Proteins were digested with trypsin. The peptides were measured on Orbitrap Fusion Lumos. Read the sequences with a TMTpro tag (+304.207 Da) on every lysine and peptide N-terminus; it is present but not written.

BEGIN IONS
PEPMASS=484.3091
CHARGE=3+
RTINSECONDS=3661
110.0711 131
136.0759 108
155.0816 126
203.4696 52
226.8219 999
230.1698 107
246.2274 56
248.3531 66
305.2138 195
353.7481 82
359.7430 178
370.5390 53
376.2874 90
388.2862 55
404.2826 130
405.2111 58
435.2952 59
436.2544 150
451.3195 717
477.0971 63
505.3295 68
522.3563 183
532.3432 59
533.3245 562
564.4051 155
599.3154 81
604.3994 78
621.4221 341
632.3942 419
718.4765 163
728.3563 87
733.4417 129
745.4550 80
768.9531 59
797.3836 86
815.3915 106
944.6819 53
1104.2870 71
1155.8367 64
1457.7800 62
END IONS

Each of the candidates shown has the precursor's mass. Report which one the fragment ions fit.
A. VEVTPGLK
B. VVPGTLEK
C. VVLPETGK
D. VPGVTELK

Answer: A (VEVTPGLK). How many b and y ions does each candidate match? 9 for A, 2 for B, 2 for C and 3 for D.

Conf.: 99%
Fragment matches:
155.0816: int(PG)
305.2138: cleaved tag
359.7430: y4(2+)
376.2874: a1
404.2826: b1
451.3195: y1
505.3295: a2
533.3245: b2
564.4051: y2
604.3994: a3
621.4221: y3
632.3942: b3
718.4765: y4
733.4417: b4